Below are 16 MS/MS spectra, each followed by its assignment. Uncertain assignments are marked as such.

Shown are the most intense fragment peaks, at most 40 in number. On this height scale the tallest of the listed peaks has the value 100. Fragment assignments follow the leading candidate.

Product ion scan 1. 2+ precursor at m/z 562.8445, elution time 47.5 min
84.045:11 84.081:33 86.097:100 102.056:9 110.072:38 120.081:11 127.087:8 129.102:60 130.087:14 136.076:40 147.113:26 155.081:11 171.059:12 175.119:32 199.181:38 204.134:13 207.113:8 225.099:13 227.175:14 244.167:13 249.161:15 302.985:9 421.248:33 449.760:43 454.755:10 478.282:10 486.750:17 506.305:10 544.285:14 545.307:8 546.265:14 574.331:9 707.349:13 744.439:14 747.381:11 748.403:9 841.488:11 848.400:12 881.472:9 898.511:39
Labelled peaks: 147.11: y1 | 204.13: y2 | 574.33: y5 | 744.44: y7 | 841.49: y8 | 421.25: y8 2+ | 898.51: y9 | 449.76: y9 2+ | 506.31: y10 2+ | 227.18: b2 | 129.10: y1-H2O | 130.09: y1-NH3 | 199.18: a2 | 127.09: internal GP-CO | 155.08: internal GP | 84.08: imm(K-NH3) | 86.10: imm(L/I)
Peptide call: ILGPGLNK[+57.0215]AGK
Estimated confidence: 70%
Other candidates: other, probability 30%

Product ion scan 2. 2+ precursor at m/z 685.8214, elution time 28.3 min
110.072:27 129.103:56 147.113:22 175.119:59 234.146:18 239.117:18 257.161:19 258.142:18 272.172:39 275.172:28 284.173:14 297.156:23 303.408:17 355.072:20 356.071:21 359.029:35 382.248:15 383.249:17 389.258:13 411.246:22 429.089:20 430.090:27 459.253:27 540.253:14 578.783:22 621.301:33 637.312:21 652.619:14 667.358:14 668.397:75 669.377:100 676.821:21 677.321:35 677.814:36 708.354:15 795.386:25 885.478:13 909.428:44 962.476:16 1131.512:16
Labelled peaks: 147.11: y1 | 234.15: y2 | 637.31: y6 | 708.35: y7 | 795.39: y8 | 909.43: y9 | 129.10: y1-H2O | 676.82: parent-H2O 2+
Peptide call: SSSSLNSATSSQSK
Estimated confidence: 90%
Cleavage: one end was not made by the enzyme

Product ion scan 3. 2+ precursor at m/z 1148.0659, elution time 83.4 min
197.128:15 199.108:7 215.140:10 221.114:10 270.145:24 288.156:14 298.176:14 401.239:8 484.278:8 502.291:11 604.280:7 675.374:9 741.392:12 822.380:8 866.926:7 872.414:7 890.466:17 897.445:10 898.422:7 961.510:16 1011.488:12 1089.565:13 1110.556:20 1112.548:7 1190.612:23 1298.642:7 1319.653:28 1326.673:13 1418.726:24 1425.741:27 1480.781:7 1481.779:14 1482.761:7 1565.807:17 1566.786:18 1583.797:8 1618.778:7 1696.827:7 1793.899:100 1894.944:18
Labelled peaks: 221.11: y2 | 1618.78: y16 | 215.14: b2 | 1326.67: b12 | 1425.74: b13 | 1583.80: b15 | 197.13: b2-H2O | 298.18: b3-H2O | 1565.81: b15-H2O | 1566.79: b15-NH3
Peptide call: LTTPTYGDLNHLVSATM[+15.9949]SGVTT
Estimated confidence: 90%
Cleavage: one end was not made by the enzyme

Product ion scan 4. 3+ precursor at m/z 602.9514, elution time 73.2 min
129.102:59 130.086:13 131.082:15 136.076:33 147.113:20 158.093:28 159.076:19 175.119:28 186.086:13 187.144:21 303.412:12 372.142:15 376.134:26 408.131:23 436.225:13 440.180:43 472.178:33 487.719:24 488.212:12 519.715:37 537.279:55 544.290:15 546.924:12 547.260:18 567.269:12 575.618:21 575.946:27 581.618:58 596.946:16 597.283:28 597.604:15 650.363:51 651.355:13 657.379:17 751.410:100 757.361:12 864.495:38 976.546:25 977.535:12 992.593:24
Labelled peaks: 175.12: y1 | 537.28: y4 | 650.36: y5 | 751.41: y6 | 864.50: y7 | 992.59: y8 | 186.09: b2 | 472.18: b8 2+ | 519.72: b9-H2O 2+ | 158.09: a2 | 581.62: parent-CH4SO 3+ | 596.95: parent-H2O 3+ | 131.08: internal AS-CO | 159.08: internal AS | 597.28: parent-H2O 3+ iso1
Peptide call: NASEM[+15.9949]IDKLTLTFNR + a calcium ion in place of two protons (+37.947 Da) (site open)
Estimated confidence: 90%

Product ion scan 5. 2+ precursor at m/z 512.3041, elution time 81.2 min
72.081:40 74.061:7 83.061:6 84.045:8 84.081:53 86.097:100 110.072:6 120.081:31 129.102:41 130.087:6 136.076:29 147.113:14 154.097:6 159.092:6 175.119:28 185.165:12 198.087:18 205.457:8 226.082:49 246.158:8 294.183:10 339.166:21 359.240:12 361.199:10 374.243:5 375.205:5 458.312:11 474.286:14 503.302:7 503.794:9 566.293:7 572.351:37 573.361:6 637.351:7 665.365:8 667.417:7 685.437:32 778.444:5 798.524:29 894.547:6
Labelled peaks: 175.12: y1 | 246.16: y2 | 359.24: y3 | 458.31: y4 | 572.35: y5 | 685.44: y6 | 798.52: y7 | 226.08: b2 | 339.17: b3 | 566.29: b5 | 665.37: b6 | 778.44: b7 | 198.09: a2 | 503.30: parent-H2O 2+ | 503.79: parent-NH3 2+ | 72.08: imm(V) | 84.05: imm(Q-NH3) | 86.10: imm(L/I)
Peptide call: QD[-18.0106]LLNVLAR
Estimated confidence: 90%

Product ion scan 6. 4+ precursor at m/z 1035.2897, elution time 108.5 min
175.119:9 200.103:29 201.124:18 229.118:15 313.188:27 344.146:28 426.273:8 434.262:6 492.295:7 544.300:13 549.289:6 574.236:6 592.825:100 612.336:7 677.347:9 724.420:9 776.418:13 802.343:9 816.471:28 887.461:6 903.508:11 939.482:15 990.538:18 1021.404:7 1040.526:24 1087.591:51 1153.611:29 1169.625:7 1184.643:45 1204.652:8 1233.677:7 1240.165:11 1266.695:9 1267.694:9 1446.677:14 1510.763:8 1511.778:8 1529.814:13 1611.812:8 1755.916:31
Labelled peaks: 175.12: y1 | 492.30: y4 | 816.47: y7 | 903.51: y8 | 990.54: y9 | 1087.59: y10 | 544.30: y10 2+ | 1184.64: y11 | 592.83: y11 2+ | 1529.81: y14 | 1755.92: y16 | 1204.65: y22 2+ | 200.10: b2 | 313.19: b3 | 426.27: b4 | 612.34: b6 | 887.46: b9 | 1446.68: b14 | 1267.69: y12-H2O | 201.12: internal SL | 229.12: internal LD
Peptide call: AQLLGEGFADESLDLVAAALFLHPEPFTPPSSPQVGFLR selected as M+1
Estimated confidence: 90%

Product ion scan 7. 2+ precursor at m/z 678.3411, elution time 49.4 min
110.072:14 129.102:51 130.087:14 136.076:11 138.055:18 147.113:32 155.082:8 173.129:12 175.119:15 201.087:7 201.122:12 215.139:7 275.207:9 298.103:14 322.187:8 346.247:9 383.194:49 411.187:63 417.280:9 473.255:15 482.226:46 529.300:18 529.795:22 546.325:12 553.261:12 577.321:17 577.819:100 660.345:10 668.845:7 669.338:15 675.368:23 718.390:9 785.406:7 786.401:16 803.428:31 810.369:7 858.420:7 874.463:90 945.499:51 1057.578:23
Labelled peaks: 147.11: y1 | 275.21: y2 | 346.25: y3 | 417.28: y4 | 546.33: y5 | 675.37: y6 | 803.43: y7 | 874.46: y8 | 945.50: y9 | 473.26: y9 2+ | 529.80: y10 2+ | 298.10: b3 | 411.19: b4 | 482.23: b5 | 553.26: b6 | 810.37: b8 | 129.10: y1-H2O | 130.09: y1-NH3 | 529.30: y5-NH3 | 785.41: y7-H2O | 786.40: y7-NH3 | 155.08: a2 | 383.19: a4 | 669.34: parent-H2O 2+ | 201.09: internal EA
Peptide call: [-18.0106]-EADLAAQEEAAKK
Estimated confidence: 75%
Other candidates: other, probability 25%

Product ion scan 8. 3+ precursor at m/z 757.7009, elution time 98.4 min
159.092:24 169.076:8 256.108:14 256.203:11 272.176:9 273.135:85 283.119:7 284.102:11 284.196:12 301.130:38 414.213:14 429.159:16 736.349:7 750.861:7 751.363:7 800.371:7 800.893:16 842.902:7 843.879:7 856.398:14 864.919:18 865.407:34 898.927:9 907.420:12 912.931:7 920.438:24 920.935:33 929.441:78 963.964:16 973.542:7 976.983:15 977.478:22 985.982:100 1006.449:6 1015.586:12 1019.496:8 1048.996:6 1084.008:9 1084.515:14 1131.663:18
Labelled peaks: 973.54: y9 | 864.92: y16 2+ | 929.44: y17 2+ | 985.98: y18 2+ | 301.13: b2 | 414.21: b3 | 856.40: y16-NH3 2+ | 920.44: y17-H2O 2+ | 920.94: y17-NH3 2+ | 976.98: y18-H2O 2+ | 977.48: y18-NH3 2+ | 283.12: b2-H2O | 284.10: b2-NH3 | 273.14: a2 | 284.20: internal LGL | 159.09: imm(W)
Peptide call: NWIEEVTGMSIGPNFQLGLK, carrying a potassium ion in place of a proton (+37.956 Da) at an undetermined site
Estimated confidence: 30%
Other candidates: other, probability 70%

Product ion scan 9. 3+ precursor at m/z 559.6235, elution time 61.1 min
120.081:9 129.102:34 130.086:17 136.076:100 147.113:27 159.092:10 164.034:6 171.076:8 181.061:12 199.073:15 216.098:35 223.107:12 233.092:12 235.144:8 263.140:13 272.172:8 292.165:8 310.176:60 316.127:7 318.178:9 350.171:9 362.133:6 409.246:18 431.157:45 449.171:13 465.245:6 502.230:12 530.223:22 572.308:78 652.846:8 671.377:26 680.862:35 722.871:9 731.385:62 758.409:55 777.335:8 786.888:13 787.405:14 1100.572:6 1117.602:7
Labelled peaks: 147.11: y1 | 318.18: y3 | 465.25: y4 | 1117.60: y10 | 680.86: y12 2+ | 731.39: y13 2+ | 216.10: b2 | 129.10: y1-H2O | 130.09: y1-NH3 | 722.87: y13-NH3 2+ | 199.07: b2-NH3 | 120.08: imm(F) | 159.09: imm(W)
Peptide call: SQTGWPR[+14.0157]GVTQFGNK
Estimated confidence: 35%
Other candidates: other, probability 65%

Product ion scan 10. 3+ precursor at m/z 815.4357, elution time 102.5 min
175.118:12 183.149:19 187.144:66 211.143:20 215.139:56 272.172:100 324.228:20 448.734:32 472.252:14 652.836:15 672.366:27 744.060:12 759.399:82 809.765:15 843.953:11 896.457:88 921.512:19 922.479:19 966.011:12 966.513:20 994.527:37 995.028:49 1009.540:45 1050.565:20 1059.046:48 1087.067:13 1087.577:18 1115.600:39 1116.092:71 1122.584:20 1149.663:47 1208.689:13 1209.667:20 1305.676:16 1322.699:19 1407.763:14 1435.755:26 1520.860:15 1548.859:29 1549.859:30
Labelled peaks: 175.12: y1 | 272.17: y2 | 472.25: y4 | 672.37: y6 | 759.40: y7 | 896.46: y8 | 448.73: y8 2+ | 1009.54: y9 | 1209.67: y11 | 966.01: y18 2+ | 994.53: y19 2+ | 1059.05: y20 2+ | 1115.60: y21 2+ | 744.06: y21 3+ | 215.14: b2 | 1122.58: b11 | 1322.70: b13 | 1435.76: b14 | 1548.86: b15 | 1087.07: b21 2+ | 187.14: a2 | 1407.76: a14 | 1520.86: a15 | 809.77: parent-NH3 3+ | 966.51: y18 2+ iso1 | 995.03: y19 2+ iso1 | 1087.58: b21 2+ iso1 | 1549.86: b15 iso1
Peptide call: TLLEGSGLESIISIIHSSLAEPR with a sodium ion in place of a proton (+21.982 Da); the site is not settled
Estimated confidence: 90%

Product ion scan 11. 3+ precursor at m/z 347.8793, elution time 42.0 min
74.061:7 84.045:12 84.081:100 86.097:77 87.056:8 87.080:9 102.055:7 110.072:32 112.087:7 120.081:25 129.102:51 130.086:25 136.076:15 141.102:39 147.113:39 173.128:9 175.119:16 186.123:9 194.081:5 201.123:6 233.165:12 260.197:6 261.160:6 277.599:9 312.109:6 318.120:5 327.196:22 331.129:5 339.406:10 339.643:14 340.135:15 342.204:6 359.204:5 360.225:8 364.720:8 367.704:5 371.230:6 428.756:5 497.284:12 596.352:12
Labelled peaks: 147.11: y1 | 74.06: y1 2+ | 360.23: y3 | 497.28: y4 | 596.35: y5 | 428.76: y7 2+ | 186.12: b1 | 129.10: y1-H2O | 130.09: y1-NH3 | 342.20: parent-NH3 3+ | 84.08: imm(K-NH3) | 86.10: imm(L/I) | 87.06: imm(N) | 110.07: imm(H) | 120.08: imm(F)
Peptide call: [+57.0215]-KFLVHNVK
Estimated confidence: 55%
Other candidates: K[+57.0215]FLVHNVK, probability 35%
These differ only in where the modification sits.

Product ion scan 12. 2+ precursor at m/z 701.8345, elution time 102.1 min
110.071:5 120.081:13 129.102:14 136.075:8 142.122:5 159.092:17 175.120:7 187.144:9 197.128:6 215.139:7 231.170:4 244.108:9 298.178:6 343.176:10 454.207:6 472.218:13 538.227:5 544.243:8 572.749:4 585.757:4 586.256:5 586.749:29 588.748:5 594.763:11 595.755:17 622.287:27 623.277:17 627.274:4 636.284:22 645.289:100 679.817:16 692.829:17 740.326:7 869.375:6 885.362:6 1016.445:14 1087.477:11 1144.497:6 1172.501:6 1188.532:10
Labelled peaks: 231.17: y2 | 740.33: y6 | 869.38: y7 | 1016.45: y8 | 1087.48: y9 | 1188.53: y10 | 215.14: b2 | 1172.50: b10 | 197.13: b2-H2O | 298.18: b3-H2O | 187.14: a2 | 1144.50: a10 | 692.83: parent-H2O 2+ | 343.18: internal VWG | 120.08: imm(F) | 159.09: imm(W)
Peptide call: LTTAFEEVWGVI + a calcium ion in place of two protons (+37.947 Da) (site open)
Estimated confidence: 90%

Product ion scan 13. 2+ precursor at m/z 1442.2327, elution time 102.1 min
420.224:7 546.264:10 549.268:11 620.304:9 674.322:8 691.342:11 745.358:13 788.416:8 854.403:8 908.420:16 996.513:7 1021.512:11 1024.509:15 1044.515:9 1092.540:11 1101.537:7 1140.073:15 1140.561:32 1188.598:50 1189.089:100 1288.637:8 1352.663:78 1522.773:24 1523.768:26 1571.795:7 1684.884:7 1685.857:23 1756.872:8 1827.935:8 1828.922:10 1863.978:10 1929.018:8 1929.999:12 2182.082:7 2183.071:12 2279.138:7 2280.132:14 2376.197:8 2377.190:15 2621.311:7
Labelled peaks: 788.42: y7 | 1863.98: y16 | 2376.20: y21 | 1188.60: y21 2+ | 620.30: b5 | 2377.19: y21 iso1
Peptide call: YLDDLNEGVYIQQTLETVLLNEDGK selected as M+1
Estimated confidence: 40%
Other candidates: other, probability 60%

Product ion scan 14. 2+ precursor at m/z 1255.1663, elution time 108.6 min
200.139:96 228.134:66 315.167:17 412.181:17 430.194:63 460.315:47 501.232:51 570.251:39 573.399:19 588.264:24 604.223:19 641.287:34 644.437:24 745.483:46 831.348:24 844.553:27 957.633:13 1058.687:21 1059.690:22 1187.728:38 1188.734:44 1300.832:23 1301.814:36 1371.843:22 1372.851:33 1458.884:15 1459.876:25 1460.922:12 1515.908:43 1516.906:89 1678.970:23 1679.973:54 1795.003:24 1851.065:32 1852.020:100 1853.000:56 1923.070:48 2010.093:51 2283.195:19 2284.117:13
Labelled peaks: 460.32: y4 | 573.40: y5 | 644.44: y6 | 745.48: y7 | 844.55: y8 | 957.63: y9 | 1058.69: y10 | 1187.73: y11 | 1371.84: y13 | 1458.88: y14 | 1515.91: y15 | 1678.97: y16 | 228.13: b2 | 315.17: b3 | 430.19: b4 | 501.23: b5 | 588.26: b6 | 831.35: b9 | 412.18: b4-H2O | 570.25: b6-H2O | 641.29: b7-H2O | 200.14: a2 | 1059.69: y10 iso1 | 1188.73: y11 iso1 | 1372.85: y13 iso1 | 1459.88: y14 iso1
Peptide call: [+57.0215]-AVSDASAGDYGSAIETLVTAISLIK
Estimated confidence: 75%
Other candidates: other, probability 25%

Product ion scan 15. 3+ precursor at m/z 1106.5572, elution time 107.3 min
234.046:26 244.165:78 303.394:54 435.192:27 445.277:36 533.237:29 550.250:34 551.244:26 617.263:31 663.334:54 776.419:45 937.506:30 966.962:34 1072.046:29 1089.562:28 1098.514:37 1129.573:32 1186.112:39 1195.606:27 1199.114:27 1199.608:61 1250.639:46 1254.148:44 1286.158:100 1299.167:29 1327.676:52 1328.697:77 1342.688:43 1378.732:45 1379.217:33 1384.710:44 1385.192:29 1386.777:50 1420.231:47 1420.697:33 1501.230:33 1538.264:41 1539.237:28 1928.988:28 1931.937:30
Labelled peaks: 244.17: y2 | 1386.78: y12 | 1199.11: y21 2+ | 1299.17: y23 2+ | 1327.68: y24 2+ | 551.24: b6 | 1931.94: b19 | 533.24: b6-H2O | 1089.56: b12-H2O | 1199.61: y21 2+ iso1
Peptide call: SAASYALGSISVGNLPEYLPFVLQEITSQPK with a calcium ion in place of two protons (+37.947 Da) (unlocalised)
Estimated confidence: 40%
Other candidates: other, probability 60%

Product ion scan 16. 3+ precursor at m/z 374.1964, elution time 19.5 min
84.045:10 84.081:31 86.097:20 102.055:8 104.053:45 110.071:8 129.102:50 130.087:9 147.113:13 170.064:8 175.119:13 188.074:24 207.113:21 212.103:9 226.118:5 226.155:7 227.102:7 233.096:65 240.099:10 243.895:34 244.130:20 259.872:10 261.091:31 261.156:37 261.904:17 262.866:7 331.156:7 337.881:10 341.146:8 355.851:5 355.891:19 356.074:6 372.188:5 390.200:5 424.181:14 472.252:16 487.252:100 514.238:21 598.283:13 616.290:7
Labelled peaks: 147.11: y1 | 261.16: y2 | 472.25: y4 | 240.10: b2 | 424.18: b4 | 129.10: y1-H2O | 130.09: y1-NH3 | 244.13: y2-NH3 | 212.10: a2 | 84.05: imm(Q-NH3) | 84.08: imm(K-NH3)
Peptide call: QE[-18.0106]PSPKPNNK
Estimated confidence: 45%
Other candidates: QEPS[-18.0106]PKPNNK, probability 40%; other, probability 15%
These differ only in where the modification sits.

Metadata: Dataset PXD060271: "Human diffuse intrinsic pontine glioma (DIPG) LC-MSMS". The sample was obtained from Homo sapiens. The study examines how H3.3K27M oncohistones drive CREB5/ID1 expression to sustain stem-like states in diffuse intrinsic pontine glioma (DIPG) cells, and how CREB5 works with the chromatin remodeler BRG1. This dataset is an anti-Flag immunoprecipitation mass spectrometry experiment in DIPG cells, comparing a Flag-tagged bait with an empty vector control. The digesting enzyme was trypsin. Setup: Q Exactive HF, HCD.